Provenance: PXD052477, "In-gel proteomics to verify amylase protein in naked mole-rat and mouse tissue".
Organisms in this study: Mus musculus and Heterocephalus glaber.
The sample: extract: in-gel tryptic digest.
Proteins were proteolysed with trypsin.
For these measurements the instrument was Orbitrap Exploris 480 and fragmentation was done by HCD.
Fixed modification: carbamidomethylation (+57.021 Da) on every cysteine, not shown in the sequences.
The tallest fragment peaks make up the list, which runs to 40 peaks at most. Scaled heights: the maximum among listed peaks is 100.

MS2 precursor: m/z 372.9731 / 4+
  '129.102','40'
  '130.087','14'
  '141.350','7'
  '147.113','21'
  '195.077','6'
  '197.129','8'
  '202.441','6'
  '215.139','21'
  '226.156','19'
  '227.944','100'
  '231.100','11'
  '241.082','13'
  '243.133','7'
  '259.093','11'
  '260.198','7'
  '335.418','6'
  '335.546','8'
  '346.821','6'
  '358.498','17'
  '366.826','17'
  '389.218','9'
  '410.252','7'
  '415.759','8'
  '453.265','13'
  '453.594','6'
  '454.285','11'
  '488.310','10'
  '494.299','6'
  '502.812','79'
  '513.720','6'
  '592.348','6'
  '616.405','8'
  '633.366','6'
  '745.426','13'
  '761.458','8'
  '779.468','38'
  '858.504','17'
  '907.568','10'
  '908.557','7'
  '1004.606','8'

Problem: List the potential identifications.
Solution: LEEIPKYKDLLK - high

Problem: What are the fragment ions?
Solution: y1-H2O (129.102), y1-NH3 (130.087), y1 (147.113), a2 (215.139), int PK (226.156), int EE-CO (231.100), int EE-H2O (241.082), b2 (243.133), int EE (259.093), y2 (260.198), y8+++ (335.546), int PKY (389.218), y7++ (454.285), y4 (488.310), y8-NH3++ (494.299), y8++ (502.812), y5 (616.405), int PKYKDL (745.426), y6-H2O (761.458), y6 (779.468), y7 (907.568)

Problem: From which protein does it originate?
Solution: 26S proteasome non-ATPase regulatory subunit 12 (Psmd12, Q9D8W5, Mus musculus), residues 296 to 307 (other genes whose proteins hold it: 1).

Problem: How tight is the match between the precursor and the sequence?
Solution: The calculated m/z comes out at 372.9723, for an error of +2.3 ppm.

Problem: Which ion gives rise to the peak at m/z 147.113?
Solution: You are looking at y1 at m/z 147.113, which corresponds to the last residue (K), charge 1+.